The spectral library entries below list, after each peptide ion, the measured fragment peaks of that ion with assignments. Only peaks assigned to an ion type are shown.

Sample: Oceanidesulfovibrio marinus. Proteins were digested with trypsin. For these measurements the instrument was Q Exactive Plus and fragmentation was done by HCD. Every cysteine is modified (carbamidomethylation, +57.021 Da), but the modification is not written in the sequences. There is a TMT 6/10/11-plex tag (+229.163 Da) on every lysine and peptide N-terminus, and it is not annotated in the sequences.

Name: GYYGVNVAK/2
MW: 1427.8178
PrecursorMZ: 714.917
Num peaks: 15
230.170 100 cleaved tag
287.191 21 b1
376.275 48 y1
422.260 10 a2
447.312 32 y2
450.254 26 b2
613.314 13 b3
660.425 23 y4
706.408 19 prec-NH3(2+)
769.406 14 b5
816.514 19 y6
883.449 17 b6
979.578 15 y7
982.520 14 b7
1053.561 13 b8
Certainty: 99%

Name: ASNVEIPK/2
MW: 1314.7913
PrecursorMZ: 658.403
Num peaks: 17
230.170 50 cleaved tag
273.212 8 a1
301.206 20 b1
376.275 17 y1
388.238 7 b2
473.327 100 y2
502.281 14 b3
573.355 6 a4
586.412 13 y3
601.348 13 b4
649.397 11 prec-H2O(2+)
649.892 21 prec-NH3(2+)
715.454 13 y4
730.392 41 b5
843.477 40 b6
928.570 4 y6
1015.601 8 y7
Certainty: 99%

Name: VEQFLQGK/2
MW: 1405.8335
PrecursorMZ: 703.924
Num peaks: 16
120.081 22 imm F
230.170 100 cleaved tag
301.243 21 a1
329.238 39 b1
376.275 36 y1
433.296 25 y2
458.280 23 b2
561.356 15 y3
586.340 14 b3
657.411 15 y4-NH3
674.438 16 y4
695.411 13 prec-NH3(2+)
733.407 17 b4
846.490 12 b5
974.550 11 b6
1078.617 13 y7
Certainty: 99%

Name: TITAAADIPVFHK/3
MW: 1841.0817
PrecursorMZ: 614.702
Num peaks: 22
110.071 14 imm H
120.081 23 imm F
169.133 23 internal PV-CO
197.128 26 internal PV
230.170 28 cleaved tag
257.171 30 y2(2+)
258.108 8 internal AAD
330.705 41 y3(2+)
376.275 62 y1
428.765 69 y5(2+)
444.301 9 b2
485.308 22 y6(2+)
513.334 48 y2
545.349 8 b3
616.386 25 b4
660.403 35 y3
687.424 19 b5
758.460 8 b6
759.470 15 y4
856.525 37 y5
873.487 100 b7
986.572 24 b8
Certainty: 99%